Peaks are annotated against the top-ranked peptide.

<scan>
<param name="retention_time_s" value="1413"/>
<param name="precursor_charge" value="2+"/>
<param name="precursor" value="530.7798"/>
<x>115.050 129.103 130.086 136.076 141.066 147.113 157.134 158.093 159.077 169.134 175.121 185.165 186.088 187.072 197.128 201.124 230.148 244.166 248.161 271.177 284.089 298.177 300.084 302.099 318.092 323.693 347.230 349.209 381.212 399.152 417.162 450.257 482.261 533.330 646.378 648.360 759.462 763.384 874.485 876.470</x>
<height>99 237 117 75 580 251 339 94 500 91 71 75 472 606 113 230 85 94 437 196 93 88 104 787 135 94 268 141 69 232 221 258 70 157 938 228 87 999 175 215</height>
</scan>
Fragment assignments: 147.113 -> y1 +K, 248.161 -> y2 +T, 349.209 -> y3 +T, 450.257 -> y4 +T, 646.378 -> y6 +PV, 323.693 -> y6(2+), 759.462 -> y7 +L, 874.485 -> y8 +D, 187.072 -> b2 +GE, 302.099 -> b3 +D, 129.103 -> y1-H2O, 130.086 -> y1-NH3, 230.148 -> y2-H2O, 284.089 -> b3-H2O, 159.077 -> a2, 169.134 -> internal PV-CO, 197.128 -> internal PV, 201.124 -> internal VT, 298.177 -> internal PVT
Likeliest peptide: GEDLPVTTTK, probability 0.99
PTMs: none
Error: +0.2 ppm
Residues the ladder does not order: G1-E2, P5-V6

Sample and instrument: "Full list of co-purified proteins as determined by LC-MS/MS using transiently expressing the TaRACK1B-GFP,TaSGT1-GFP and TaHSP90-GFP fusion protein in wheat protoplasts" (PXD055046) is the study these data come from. Organism: Triticum aestivum. Recorded for this sample: material: protoplasts; genotype: transient expression of TaSGT1-GFP; treatment: bait TaSGT1-GFP; time: 16 h after transfection; extract: immunoprecipitation eluate. Protein digestion was performed with trypsin. Fragmentation by HCD.